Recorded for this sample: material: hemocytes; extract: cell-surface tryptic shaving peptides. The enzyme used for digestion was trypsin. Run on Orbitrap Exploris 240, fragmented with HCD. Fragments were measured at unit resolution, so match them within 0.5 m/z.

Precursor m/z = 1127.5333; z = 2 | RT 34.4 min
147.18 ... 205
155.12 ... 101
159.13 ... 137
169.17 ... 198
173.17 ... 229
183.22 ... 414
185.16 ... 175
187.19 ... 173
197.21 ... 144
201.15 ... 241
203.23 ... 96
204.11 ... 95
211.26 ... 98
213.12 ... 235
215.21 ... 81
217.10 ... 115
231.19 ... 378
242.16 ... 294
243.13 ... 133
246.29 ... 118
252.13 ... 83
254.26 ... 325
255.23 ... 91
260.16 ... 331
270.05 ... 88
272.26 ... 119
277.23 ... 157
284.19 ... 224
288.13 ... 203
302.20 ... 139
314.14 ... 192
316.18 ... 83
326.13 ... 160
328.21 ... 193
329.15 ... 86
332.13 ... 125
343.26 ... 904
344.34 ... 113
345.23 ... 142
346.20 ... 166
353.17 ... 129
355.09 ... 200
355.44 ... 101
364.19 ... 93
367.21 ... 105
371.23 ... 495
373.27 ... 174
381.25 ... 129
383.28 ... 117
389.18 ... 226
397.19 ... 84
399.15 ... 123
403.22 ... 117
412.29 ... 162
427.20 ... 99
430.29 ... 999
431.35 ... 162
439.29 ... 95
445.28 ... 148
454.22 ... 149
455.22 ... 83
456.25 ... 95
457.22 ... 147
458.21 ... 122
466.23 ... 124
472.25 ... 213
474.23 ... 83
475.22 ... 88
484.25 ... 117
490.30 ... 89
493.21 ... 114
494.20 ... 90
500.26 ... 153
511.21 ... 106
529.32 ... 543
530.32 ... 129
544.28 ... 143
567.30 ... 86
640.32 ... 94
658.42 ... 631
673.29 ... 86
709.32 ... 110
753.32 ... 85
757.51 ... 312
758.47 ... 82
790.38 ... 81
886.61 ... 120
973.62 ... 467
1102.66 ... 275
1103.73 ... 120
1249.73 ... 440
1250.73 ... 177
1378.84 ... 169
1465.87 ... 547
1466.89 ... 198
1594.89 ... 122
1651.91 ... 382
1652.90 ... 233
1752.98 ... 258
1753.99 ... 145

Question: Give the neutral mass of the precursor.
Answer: Evaluating 2 × (m/z − 1.00728) gives 2253.052 Da.

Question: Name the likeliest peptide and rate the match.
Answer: ISATETGESEFESEVEVSPVK 99%

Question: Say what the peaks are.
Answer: 430.29 is y4, 343.26 is y3, 658.42 is y6, 1465.87 is y13, 529.32 is y5, 973.62 is y9, 1249.73 is y11, 183.22 is b2-H2O, 1651.91 is y15, 254.26 is b3-H2O, 757.51 is y7, 1102.66 is y10, 1752.98 is y16, 201.15 is b2, 1652.90 is y15 13C, 173.17 is a2, 147.18 is y1, 1466.89 is y13 13C, 1250.73 is y11 13C, 373.27 is b4, 1378.84 is y12, 431.35 is y4 13C, 412.29 is y4-H2O, 1753.99 is y16 13C, 345.23 is a4, 530.32 is y5 13C, 1594.89 is y14, 1103.73 is y10 13C, 886.61 is y8, 272.26 is b3, 246.29 is y2, 484.25 is b5-H2O, 474.23 is a5, 758.47 is y7 13C

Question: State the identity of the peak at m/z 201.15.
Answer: m/z 201.15, ion b2, the first 2 residues (IS), charge 1+.

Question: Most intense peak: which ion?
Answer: The peak at m/z 430.29 is assigned to y4, which represents the last 4 residues (SPVK), charge 1+.

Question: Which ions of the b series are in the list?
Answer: b2, b3 and b4.